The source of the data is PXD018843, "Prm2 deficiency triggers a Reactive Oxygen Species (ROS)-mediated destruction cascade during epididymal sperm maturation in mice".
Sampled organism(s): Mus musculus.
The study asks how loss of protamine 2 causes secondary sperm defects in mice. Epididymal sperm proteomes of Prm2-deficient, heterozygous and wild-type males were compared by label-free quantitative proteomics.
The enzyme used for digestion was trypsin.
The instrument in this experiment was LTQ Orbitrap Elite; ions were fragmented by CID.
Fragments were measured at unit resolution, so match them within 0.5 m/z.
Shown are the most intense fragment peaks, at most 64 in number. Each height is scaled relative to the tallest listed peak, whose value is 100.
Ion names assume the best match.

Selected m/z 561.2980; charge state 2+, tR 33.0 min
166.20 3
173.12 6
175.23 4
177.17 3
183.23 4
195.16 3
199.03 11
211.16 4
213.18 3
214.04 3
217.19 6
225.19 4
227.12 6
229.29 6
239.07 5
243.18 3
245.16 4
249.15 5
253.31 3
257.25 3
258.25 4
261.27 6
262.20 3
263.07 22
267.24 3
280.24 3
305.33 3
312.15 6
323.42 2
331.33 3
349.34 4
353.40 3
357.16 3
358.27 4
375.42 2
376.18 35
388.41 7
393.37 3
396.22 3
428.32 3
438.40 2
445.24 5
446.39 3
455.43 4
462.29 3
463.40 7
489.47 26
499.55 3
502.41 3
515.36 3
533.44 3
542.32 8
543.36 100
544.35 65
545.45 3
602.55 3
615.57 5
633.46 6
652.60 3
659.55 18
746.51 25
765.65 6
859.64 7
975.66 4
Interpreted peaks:
y3+ +LQK 388.41
y4+ +T 489.47
y5+ +I 602.55
y6+ +G 659.55
y7+ +S 746.51
y8+ +L 859.64
b2+ +M[+15.9949]D 263.07
b3+ +L 376.18
b4+ +S 463.40
b6+ +GI 633.46
b9+ +TLQ 975.66
y2-H2O+ 257.25
y2-NH3+ 258.25
b2-H2O+ 245.16
b3-H2O+ 358.27
b4-H2O+ 445.24
b5-H2O+ 502.41
Peptide: M[+15.9949]DLSGITLQK (almost certain, 99%)
Modified residues: oxidation on M1
Chemical formula: C47H84N12O17S
Mass error: +1.5 ppm
Intensity explained: 35%
Bonds covered: 7 of 9
Protein match: Serine (or cysteine) peptidase inhibitor, clade A (alpha-1 antiproteinase, antitrypsin), member 16 (Serpina16, D3Z660)
Protein positions: 332-341
Taxon: Mus musculus
Residues the ladder does not order: M1-D2, L8-Q9